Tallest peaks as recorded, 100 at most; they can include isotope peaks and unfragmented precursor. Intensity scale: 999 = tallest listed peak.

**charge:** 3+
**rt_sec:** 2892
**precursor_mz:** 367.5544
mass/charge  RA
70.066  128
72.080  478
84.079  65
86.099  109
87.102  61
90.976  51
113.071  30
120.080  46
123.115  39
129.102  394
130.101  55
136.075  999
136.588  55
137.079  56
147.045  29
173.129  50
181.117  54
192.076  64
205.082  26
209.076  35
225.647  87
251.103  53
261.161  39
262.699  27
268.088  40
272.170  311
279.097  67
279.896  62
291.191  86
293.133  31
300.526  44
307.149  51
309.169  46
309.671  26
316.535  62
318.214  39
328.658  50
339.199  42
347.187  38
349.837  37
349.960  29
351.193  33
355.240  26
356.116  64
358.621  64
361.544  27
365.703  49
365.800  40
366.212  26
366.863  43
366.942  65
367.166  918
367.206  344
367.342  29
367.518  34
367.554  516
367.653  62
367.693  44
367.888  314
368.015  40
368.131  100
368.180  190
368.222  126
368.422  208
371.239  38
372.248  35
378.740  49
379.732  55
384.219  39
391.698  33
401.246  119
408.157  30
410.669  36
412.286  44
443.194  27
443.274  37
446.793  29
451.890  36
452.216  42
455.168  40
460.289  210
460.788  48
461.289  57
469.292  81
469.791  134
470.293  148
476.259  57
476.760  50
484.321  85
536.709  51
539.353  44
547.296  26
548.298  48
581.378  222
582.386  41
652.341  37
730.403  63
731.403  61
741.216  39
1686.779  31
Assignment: YS(+27.99)LKPLVPR
Match probability: 0.85
Modified residues: formylation on S2 | Chemical formula: C52H85N13O13 | Error: +2.2 ppm | Explained intensity: 43% | Measured neutral mass: 1099.641 Da | Order not fixed by the main ion series: P8-R9
Peak annotations:
| m/z | ion |
|---|---|
| 272.170 | y2 |
| 136.588 | y2(2+) |
| 371.239 | y3 |
| 484.321 | y4 |
| 581.378 | y5 |
| 291.191 | y5(2+) |
| 355.240 | y6(2+) |
| 469.292 | y8(2+) |
| 279.097 | b2 |
| 309.169 | b5(2+) |
| 730.403 | b6 |
| 365.703 | b6(2+) |
| 460.289 | y8-H2O(2+) |
| 251.103 | a2 |
| 361.544 | precursor-H2O(3+) |
| 367.554 | precursor(3+) |
| 70.066 | imm(P) |
| 72.080 | imm(V) |
| 86.099 | imm(L/I) |
| 136.075 | imm(Y) |
| 137.079 | imm(Y) isotope |
| 309.671 | b5(2+) isotope |
| 367.888 | precursor(3+) isotope |
| 460.788 | y8-H2O(2+) isotope |
| 582.386 | y5 isotope |

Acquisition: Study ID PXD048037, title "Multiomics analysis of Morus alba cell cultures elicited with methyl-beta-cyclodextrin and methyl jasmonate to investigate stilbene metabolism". Source organism: Morus alba. Sample details: material: suspension culture cells; extract: total protein, phenol extraction, tryptic digest. Digested with trypsin. How were the spectra acquired? On 6550 iFunnel Q-TOF LC/MS, using CID.